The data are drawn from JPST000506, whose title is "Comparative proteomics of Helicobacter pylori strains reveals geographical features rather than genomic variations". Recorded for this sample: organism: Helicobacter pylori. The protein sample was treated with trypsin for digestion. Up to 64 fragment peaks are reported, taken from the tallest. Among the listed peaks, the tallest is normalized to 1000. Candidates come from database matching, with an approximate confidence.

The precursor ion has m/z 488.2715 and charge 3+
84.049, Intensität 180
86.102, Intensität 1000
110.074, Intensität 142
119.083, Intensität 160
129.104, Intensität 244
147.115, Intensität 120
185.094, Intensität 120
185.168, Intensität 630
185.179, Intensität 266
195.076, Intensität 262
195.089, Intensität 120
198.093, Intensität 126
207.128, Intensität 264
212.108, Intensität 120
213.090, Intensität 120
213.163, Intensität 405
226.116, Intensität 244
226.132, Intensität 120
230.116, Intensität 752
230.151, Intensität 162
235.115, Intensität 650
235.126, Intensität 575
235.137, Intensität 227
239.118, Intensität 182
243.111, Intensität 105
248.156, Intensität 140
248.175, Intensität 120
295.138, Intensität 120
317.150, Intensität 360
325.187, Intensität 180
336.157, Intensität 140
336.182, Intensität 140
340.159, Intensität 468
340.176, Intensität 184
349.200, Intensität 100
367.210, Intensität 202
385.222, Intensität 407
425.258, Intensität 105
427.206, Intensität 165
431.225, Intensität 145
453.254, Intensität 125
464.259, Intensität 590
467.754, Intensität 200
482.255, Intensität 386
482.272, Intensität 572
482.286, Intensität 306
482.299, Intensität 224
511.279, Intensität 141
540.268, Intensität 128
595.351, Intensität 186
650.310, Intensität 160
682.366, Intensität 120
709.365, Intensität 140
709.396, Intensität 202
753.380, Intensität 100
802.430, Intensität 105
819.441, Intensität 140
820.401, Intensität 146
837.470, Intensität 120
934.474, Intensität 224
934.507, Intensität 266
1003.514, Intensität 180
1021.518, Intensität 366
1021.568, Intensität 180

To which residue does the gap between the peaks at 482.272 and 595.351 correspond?
The gap comes to 113.079. The residue that fits is leucine or isoleucine (L/I), residue mass 113.084.

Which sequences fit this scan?
VITQSPQNLPHTK [99%]

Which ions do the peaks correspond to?
110.074,immonium H
147.115,y1
185.168,a2
213.163,b2
230.151,y2-H2O
248.156,y2
325.187,int(NLP)
340.159,int(PQN)
367.210,y3-H2O
385.222,y3
464.259,y4-H2O
467.754,y8 2+
482.272,y4
511.279,y9 2+
595.351,y5
682.366,y12 2+
709.396,y6
819.441,y7-H2O
837.470,y7
934.507,y8
1003.514,y9-H2O